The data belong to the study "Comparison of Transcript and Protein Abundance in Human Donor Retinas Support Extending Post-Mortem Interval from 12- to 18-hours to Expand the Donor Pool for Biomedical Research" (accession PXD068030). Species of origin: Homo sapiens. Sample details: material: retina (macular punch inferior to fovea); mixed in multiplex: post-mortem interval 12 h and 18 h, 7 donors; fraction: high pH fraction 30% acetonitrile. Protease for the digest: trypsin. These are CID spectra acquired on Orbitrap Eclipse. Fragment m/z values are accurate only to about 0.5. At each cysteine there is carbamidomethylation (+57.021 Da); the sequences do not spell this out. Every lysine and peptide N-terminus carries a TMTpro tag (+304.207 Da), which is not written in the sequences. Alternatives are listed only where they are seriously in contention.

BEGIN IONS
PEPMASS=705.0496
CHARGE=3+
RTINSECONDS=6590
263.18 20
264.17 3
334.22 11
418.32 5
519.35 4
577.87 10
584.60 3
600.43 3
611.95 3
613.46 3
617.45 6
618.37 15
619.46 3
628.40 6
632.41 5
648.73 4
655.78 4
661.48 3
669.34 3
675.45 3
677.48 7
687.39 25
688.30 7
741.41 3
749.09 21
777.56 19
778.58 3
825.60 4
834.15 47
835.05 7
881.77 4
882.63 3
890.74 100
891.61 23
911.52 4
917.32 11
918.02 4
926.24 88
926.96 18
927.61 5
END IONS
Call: YCIGLNETQLGIIAPF (highly likely, 90%)
Molecular formula: C91[13C]7H154N20[15N]2O27S; Explained intensity: 67%; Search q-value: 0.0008; Neutral mass: 2112.127 Da; Termini: one end was not made by the enzyme; Order not shown by the fragments: Y1-C2, G4-L5, N6-E7, T8-L10, P15-F16
Interpreted peaks: y2 at 263.18, y3 at 334.22, b7++ at 577.87, a2 at 600.43, y6 at 617.45, b2 at 628.40, b3 at 741.41, b10++ at 749.09, b11++ at 777.56, b12++ at 834.15, b13++ at 890.74, b5 at 911.52, b14-H2O++ at 917.32, b14++ at 926.24